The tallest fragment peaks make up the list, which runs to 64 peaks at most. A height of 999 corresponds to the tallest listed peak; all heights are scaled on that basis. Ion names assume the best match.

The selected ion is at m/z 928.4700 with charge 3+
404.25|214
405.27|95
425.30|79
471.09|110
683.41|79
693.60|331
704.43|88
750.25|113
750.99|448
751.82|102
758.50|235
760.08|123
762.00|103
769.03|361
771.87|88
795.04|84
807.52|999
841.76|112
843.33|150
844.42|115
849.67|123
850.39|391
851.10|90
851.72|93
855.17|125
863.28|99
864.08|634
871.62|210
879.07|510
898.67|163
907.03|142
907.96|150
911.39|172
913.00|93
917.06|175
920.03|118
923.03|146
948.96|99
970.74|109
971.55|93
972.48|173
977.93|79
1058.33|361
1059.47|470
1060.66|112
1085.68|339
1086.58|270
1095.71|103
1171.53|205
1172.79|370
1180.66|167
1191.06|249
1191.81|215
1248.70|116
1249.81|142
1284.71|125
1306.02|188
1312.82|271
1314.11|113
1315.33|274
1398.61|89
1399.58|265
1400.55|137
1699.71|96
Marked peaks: 425.30 is y3 +SYR; 683.41 is y5 +EE; 843.33 is y6 +C(+57.02); 1058.33 is y8 +SQ; 1171.53 is y9 +L; 1284.71 is y10 +L; 1398.61 is y11 +N; 762.00 is y19(3+); 1191.06 is y20(2+) +P; 404.25 is b1 +(+304.21)-V; 758.50 is b5; 871.62 is b6 +I; 970.74 is b7 +V; 1085.68 is b8 +D; 1248.70 is b9 +Y; 693.60 is b10(2+) +H; 907.03 is b14(2+); 1086.58 is b8 iso1
ID: (+304.21)-VPSGLIVDYHNLLSQC(+57.02)EESYR
ID confidence: very strong, 99%
Modifications: a TMTpro tag on the N-terminus and carbamidomethylation on C16 | Monoisotopic mass: 2782.3921 Da | Precursor mass error: -1.4 ppm | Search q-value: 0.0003 | Organism: Homo sapiens | Observed mass: 2782.388 Da | Residues the ladder does not order: S3-L5, S19-R21

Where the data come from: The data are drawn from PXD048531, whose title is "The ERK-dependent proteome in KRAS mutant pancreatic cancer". The sample material stems from Homo sapiens. Urea lysis, reduction/alkylation, LysC/trypsin digestion, TMTpro 16-plex labelling, high-pH RP fractionation (24 proteome fractions; Fe-NTA then TiO2 phosphoenrichment), nanoLC C18 120 min on Orbitrap Fusion Lumos, SPS-MS3 for proteome, HCD MS2 for phosphoproteome. Recorded for this sample: material: cultured cells; health: pancreatic ductal adenocarcinoma (KRAS mutant); extract: total peptides (global proteome); multiplexed conditions: SCH772984 1 uM vs vehicle (DMSO), 1 h and 24 h; fraction: 8. Digestion enzyme: trypsin. Measured on Orbitrap Fusion Lumos (CID). MS2 resolution: low (0.5 m/z tolerance).